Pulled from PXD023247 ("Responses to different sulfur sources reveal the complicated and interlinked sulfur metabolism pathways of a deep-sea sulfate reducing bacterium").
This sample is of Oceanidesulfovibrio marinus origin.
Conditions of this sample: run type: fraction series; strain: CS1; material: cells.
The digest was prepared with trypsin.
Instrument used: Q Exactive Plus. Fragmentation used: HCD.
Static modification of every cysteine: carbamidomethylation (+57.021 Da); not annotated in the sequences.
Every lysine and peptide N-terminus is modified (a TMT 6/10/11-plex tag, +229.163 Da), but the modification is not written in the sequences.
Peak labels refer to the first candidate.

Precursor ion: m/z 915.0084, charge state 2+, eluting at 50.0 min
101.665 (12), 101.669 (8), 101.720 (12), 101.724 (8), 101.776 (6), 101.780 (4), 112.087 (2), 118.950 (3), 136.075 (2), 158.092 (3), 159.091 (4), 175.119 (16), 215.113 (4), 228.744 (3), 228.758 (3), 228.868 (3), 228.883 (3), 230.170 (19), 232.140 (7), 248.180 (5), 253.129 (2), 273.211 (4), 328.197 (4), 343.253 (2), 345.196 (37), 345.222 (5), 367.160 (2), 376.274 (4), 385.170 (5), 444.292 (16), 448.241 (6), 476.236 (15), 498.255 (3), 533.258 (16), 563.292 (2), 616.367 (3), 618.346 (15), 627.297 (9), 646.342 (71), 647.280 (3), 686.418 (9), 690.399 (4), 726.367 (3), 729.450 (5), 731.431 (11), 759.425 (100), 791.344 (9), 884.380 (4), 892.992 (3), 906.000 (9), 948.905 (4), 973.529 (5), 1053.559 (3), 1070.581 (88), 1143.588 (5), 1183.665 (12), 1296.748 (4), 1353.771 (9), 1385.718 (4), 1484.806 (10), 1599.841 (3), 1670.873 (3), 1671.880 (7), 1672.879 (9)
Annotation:
175.119,y1 +R
232.140,y2 +G
345.222,y3 +I
444.292,y4 +V
686.418,y6 +IE
973.529,y9 +GTE
1070.581,y10 +P
1183.665,y11 +I
1296.748,y12 +L
1353.771,y13 +G
345.196,b1 +D
476.236,b2 +M
533.258,b3 +G
646.342,b4 +L
759.425,b5 +I
1143.588,b9
1385.718,b11 +IE
158.092,y1-NH3
215.113,y2-NH3
328.197,y3-NH3
1053.559,y10-NH3
448.241,a2
618.346,a4
731.431,a5
906.000,parent-H2O^2+
385.170,PGTE internal
498.255,PGTEI internal
627.297,PGTEIE internal
112.087,imm R-NH3
230.170,cleaved tag
Peptide candidates: {"DMGLIPGTEIEVIGR": "high"}
PTMs: only the fixed ones
Chemical formula: C77[13C]4H138N19[15N]O25S
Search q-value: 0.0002
Observed mass: 1828.002 Da